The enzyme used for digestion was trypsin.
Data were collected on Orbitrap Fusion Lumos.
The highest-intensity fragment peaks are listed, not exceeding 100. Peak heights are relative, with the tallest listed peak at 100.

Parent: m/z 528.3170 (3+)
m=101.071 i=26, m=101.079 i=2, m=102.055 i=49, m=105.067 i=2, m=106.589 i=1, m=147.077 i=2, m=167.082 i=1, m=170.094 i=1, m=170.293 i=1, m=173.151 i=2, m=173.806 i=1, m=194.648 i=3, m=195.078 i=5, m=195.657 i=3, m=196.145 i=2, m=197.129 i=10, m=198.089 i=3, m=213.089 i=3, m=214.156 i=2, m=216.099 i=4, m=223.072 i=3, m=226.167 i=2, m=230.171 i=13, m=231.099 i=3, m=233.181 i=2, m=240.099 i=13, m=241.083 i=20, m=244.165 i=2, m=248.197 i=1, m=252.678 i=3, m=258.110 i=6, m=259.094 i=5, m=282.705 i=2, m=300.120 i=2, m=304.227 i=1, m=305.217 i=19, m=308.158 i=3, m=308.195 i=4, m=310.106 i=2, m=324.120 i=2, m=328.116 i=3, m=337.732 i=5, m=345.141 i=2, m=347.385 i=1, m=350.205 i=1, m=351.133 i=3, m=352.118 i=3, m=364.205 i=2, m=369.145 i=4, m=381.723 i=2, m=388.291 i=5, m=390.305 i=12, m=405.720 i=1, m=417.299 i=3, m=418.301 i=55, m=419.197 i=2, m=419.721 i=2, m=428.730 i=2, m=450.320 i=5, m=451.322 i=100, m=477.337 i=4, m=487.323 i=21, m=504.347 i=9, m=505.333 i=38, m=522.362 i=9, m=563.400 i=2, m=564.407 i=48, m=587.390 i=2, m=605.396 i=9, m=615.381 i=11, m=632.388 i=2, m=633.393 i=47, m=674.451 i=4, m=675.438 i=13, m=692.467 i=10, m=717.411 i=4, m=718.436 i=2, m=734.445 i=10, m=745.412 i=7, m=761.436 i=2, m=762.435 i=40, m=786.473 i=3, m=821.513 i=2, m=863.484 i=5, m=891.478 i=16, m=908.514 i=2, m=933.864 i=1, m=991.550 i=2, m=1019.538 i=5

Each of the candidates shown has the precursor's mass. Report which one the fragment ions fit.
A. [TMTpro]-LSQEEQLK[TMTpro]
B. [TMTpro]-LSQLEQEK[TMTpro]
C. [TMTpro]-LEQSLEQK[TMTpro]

It's A: [TMTpro]-LSQEEQLK[TMTpro]. A count of matched b and y ions gives 12 for A, 5 for B and 5 for C.

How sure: very strong, 99%
What each peak is:
101.071 → immonium Q
102.055 → immonium E
198.089 → internal SQ-H2O
216.099 → internal SQ
226.167 → y1(2+)
231.099 → internal EE-CO
240.099 → internal QE-H2O
241.083 → internal EE-H2O
258.110 → internal QE
259.094 → internal EE
282.705 → y2(2+)
305.217 → intact tag
345.141 → internal SQE
390.305 → a1
418.301 → b1
451.322 → y1
477.337 → a2
487.323 → b2-H2O
505.333 → b2
564.407 → y2
605.396 → a3
615.381 → b3-H2O
633.393 → b3
674.451 → y3-H2O
675.438 → y3-NH3
692.467 → y3
734.445 → a4
745.412 → b4-NH3
762.435 → b4
821.513 → y4
863.484 → a5
891.478 → b5
991.550 → a6
1019.538 → b6